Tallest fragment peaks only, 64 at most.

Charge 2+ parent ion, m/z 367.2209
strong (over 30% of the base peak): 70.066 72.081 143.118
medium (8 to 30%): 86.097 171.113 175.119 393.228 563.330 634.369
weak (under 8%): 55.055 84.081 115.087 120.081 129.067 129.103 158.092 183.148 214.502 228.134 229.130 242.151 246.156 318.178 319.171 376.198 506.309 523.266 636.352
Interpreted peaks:
  72.081 Imm-V
  86.097 Imm-L/I
  120.081 Imm-F
  129.067 internal AG
  143.118 a2
  158.092 y1-NH3
  171.113 b2
  175.119 y1
  228.134 b3
  229.130 y2-NH3
  242.151 internal AGL
  246.156 y2
  376.198 y3-NH3
  393.228 y3
  506.309 y4
  563.330 y5
  634.369 y6
Assignment: VAGLFAR, high, 99%
Modifications: none
Precursor error: -1.4 ppm
Intensity explained: 81%
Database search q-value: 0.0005

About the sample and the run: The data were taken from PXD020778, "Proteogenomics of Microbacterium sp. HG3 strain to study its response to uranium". This sample is of Microbacterium sp. origin. Proteins were proteolysed with trypsin. The measurements were made on Q Exactive HF.